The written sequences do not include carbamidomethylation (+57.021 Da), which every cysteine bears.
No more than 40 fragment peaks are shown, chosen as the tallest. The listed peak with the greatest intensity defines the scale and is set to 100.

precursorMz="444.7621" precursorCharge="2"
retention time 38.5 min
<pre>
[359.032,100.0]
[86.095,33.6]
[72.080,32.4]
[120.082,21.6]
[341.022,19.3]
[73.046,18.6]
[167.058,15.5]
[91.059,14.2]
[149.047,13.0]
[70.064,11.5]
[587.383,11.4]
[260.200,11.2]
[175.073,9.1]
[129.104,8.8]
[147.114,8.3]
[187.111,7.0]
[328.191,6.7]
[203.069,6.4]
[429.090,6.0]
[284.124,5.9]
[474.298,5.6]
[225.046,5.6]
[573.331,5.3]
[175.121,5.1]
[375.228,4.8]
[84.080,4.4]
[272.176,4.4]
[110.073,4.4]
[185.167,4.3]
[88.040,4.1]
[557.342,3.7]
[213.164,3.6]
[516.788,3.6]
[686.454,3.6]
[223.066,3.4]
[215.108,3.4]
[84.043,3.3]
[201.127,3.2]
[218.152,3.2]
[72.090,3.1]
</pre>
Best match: DSVLVDIK 99%
Chemical formula: C39H69N9O14 | Cleavages seen: 6 of 7 | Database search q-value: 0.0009 | Protein: T-complex protein 1 subunit epsilon (CCT5, P48643) | Location: 153-160 | Specificity: one end was not made by the enzyme | Order not shown by the fragments: D1-S2
Explained peaks: y1 147.11, y2 260.20, y3 375.23, y4 474.30, y5 587.38, y6 686.45, b2 203.07, y1-18 129.10, b3-18 284.12, a1 88.04, a2 175.07, int LVD 328.19, imm V 72.08, imm L/I 86.10

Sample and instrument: The sample was obtained from Homo sapiens. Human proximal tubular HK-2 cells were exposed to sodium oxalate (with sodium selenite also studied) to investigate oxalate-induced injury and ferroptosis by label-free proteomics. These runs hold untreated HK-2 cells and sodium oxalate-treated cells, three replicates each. The proteins were cleaved with trypsin. Instrument and fragmentation method: Q Exactive, HCD.